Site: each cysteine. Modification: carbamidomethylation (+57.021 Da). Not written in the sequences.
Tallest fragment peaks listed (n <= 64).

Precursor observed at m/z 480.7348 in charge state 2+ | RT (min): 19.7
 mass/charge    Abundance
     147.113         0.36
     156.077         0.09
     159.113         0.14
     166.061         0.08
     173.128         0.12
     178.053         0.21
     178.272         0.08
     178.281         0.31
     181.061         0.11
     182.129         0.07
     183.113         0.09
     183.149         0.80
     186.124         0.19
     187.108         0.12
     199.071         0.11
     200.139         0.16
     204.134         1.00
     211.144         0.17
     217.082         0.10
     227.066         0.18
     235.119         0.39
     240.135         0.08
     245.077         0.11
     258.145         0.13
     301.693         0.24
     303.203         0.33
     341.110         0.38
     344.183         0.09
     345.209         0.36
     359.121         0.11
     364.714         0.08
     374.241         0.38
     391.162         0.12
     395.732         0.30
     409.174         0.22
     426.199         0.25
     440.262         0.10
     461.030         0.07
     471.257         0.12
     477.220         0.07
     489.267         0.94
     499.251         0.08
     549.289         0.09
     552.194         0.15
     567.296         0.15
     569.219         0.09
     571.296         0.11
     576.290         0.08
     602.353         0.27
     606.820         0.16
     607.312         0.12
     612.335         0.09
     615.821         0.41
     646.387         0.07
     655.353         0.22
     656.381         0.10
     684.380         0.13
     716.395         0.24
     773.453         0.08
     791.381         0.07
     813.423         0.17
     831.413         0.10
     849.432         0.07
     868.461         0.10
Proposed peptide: EDNIDAVGK
Certainty: near certain
Could also be: none close
Modified residues: none
Precursor error: -1.0 ppm
Observed mass: 959.455 Da
Order not fixed by the main ion series: E1-D2
Fragment annotation: {"y1": 147.113, "y2-H2O": 186.124, "y2-NH3": 187.108, "y2": 204.134, "a2": 217.082, "b2-H2O": 227.066, "b2": 245.077, "y3": 303.203, "b3-H2O": 341.110, "b3": 359.121, "y4": 374.241, "y5-H2O": 471.257, "y5": 489.267, "b5-H2O": 569.219, "y6": 602.353, "y7": 716.395}

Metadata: The study covers Homo sapiens and Mus musculus. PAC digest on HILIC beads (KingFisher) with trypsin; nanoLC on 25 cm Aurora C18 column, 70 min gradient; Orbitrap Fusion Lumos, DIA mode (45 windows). Proteins were subjected to digestion with trypsin. How were the spectra acquired? On Orbitrap Fusion Lumos, using HCD.